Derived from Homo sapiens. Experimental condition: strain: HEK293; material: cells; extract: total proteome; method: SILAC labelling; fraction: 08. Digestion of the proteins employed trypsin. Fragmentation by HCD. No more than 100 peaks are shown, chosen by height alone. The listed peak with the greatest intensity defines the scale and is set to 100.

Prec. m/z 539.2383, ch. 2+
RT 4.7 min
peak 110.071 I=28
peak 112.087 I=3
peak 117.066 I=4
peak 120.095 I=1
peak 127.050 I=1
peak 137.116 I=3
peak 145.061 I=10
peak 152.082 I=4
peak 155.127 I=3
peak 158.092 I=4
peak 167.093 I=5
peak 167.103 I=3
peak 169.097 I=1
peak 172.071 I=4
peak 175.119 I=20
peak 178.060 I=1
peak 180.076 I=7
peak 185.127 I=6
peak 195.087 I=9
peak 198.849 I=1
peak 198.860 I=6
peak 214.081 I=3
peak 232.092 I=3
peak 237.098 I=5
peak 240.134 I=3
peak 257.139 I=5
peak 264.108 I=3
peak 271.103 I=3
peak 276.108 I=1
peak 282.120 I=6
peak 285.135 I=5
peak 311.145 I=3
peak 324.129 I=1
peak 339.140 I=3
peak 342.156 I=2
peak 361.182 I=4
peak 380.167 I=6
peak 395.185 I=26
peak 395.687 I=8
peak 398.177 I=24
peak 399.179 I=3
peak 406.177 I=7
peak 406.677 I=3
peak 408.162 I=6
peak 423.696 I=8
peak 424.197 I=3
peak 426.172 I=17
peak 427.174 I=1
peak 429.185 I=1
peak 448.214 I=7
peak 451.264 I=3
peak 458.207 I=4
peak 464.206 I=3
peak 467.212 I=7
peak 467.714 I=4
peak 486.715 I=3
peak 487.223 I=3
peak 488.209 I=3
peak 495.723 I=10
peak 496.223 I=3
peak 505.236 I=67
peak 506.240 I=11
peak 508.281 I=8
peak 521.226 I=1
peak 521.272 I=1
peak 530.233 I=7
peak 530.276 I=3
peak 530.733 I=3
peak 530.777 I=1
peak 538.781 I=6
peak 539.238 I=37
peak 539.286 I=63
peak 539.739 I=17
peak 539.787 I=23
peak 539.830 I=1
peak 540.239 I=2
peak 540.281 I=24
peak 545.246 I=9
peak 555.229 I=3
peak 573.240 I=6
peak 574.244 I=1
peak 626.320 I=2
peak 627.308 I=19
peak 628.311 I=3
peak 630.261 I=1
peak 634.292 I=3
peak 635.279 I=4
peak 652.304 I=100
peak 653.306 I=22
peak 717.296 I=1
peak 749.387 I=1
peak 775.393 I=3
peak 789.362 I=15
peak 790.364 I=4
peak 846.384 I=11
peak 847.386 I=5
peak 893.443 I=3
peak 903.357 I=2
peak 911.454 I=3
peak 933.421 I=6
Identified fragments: {"110.07": "immonium H", "112.09": "immonium R-NH3", "117.07": "a2", "127.05": "b2-H2O", "145.06": "b2", "158.09": "y1-NH3", "167.09": "internal GH-CO", "175.12": "y1", "195.09": "internal GH", "214.08": "b3-H2O", "232.09": "b3", "257.14": "internal HF-CO", "264.11": "internal SGH-H2O", "271.10": "b4-H2O", "282.12": "internal SGH", "285.14": "internal HF", "339.14": "internal GSGH", "342.16": "internal GHF", "361.18": "y3", "395.19": "y7++", "395.69": "y7++ iso1", "398.18": "a5", "399.18": "internal GHFG", "408.16": "b5-H2O", "423.70": "y8++", "424.20": "y8++ iso1", "426.17": "b5", "427.17": "b5 iso1", "429.19": "internal SGHF", "448.21": "y4", "458.21": "y9-H2O++", "467.21": "y9++", "467.71": "y9++ iso1", "486.72": "y10-H2O++", "488.21": "y5-NH3", "495.72": "y10++", "496.22": "y10++ iso1", "505.24": "y5", "506.24": "y5 iso1", "530.23": "prec-H2O++", "530.73": "prec-H2O++ iso1", "539.24": "prec++", "539.74": "prec++ iso1", "540.24": "prec++ iso2", "545.25": "a6", "555.23": "b6-H2O", "573.24": "b6", "574.24": "b6 iso1", "630.26": "b7", "634.29": "y6-H2O", "635.28": "y6-NH3", "652.30": "y6", "653.31": "y6 iso1", "717.30": "b8", "789.36": "y7", "790.36": "y7 iso1", "846.38": "y8", "847.39": "y8 iso1", "903.36": "b10", "933.42": "y9"}
Possible identities:
- SGSGHFGSGER [99%]
Modified residues: none
Elemental formula: C43H64N16O17
Calculated monoisotopic mass: 1076.4635 Da
Protein match: Homeobox protein Hox-A5 (HOXA5, P20719)
Residues: 59-69